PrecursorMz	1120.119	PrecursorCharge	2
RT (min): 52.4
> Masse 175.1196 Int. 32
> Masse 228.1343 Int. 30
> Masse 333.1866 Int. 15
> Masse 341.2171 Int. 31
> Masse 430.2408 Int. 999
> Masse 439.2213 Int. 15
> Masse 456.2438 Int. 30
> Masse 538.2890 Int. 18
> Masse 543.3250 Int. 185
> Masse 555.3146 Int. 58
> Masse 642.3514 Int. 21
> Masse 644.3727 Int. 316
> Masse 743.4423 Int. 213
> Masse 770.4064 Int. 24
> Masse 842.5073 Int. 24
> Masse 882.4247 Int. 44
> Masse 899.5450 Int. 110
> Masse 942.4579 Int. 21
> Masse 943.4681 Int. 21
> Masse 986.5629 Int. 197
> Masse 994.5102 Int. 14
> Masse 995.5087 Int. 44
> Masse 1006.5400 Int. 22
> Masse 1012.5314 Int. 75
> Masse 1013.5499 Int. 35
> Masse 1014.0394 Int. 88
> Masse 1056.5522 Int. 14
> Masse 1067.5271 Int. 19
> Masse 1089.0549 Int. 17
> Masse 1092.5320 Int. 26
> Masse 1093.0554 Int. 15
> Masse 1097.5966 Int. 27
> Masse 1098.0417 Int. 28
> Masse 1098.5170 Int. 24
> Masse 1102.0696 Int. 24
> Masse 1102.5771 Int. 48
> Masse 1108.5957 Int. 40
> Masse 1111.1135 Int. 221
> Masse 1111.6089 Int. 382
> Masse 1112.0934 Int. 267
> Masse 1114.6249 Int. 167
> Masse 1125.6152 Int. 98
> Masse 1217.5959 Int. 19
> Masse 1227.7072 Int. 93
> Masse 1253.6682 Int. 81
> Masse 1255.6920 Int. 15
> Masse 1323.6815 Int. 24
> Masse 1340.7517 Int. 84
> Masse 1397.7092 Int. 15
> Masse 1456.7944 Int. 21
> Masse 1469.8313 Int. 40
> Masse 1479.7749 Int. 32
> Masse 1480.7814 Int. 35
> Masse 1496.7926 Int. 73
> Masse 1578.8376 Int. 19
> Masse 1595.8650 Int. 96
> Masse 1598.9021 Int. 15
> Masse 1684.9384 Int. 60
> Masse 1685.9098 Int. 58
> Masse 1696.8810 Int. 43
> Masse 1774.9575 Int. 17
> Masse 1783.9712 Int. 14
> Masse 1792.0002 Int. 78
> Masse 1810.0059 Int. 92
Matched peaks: 175.1196: y1+ +R | 333.1866: y3+ +GT | 430.2408: y4+ +P | 543.3250: y5+ +L | 644.3727: y6+ +T | 743.4423: y7+ +V | 842.5073: y8+ +V | 899.5450: y9+ +G | 986.5629: y10+ +S | 1114.6249: y11+ +Q | 1227.7072: y12+ +L | 1469.8313: y14+ +EL | 1684.9384: y16+ +SQ | 1783.9712: y17+ +V | 1006.5400: y19++ +LD | 228.1343: b2+ +QV | 341.2171: b3+ +L | 456.2438: b4+ +D | 555.3146: b5+ +V | 642.3514: b6+ +S | 770.4064: b7+ +Q | 1012.5314: b9+ +EL | 1125.6152: b10+ +L | 1253.6682: b11+ +Q | 1397.7092: b13+ +SG | 1496.7926: b14+ +V | 1595.8650: b15+ +V | 1810.0059: b17+ +TL | 1097.5966: y11-NH3+ | 439.2213: b4-NH3+ | 538.2890: b5-NH3+ | 882.4247: b8-NH3+ | 994.5102: b9-H2O+ | 995.5087: b9-NH3+ | 1108.5957: b10-NH3+ | 1323.6815: b12-NH3+ | 1479.7749: b14-NH3+ | 1578.8376: b15-NH3+ | 1792.0002: b17-H2O+ | 1111.1135: precursor-H2O++ | 1111.6089: precursor-NH3++ | 1480.7814: b14-NH3+ isotope
Proposed peptide: QVLDVSQELLQSGVVTLPGTR
Match probability: 99%
Calculated mass: 2238.2220 Da | Matched intensity: 82% | Backbone bonds with an ion: 17 of 20 | Observed mass: 2238.223 Da | Order taken from the database: Q1-V2, E8-L9, G19-T20

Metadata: Sample conditions: run type: standard. Fragmentation | HCD. The sample consists of synthetic peptides.